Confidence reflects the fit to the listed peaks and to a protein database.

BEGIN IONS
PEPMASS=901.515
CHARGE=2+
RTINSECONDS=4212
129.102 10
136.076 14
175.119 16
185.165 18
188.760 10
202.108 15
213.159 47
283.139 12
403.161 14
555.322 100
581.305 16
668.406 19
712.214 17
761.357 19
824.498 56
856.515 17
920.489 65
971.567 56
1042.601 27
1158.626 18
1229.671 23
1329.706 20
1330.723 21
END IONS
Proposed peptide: VIFLTADAFGVLPPVSR (99%)
Formula: C86H136N20O22
Fragment ions:
y1	175.119
a2	185.165
b2	213.159
y5	555.322
y6	668.406
y8	824.498
y9	971.567
y10	1042.601
y13	1329.706

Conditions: Digestion of the proteins employed trypsin. Instrument and fragmentation method: Q Exactive HF, HCD.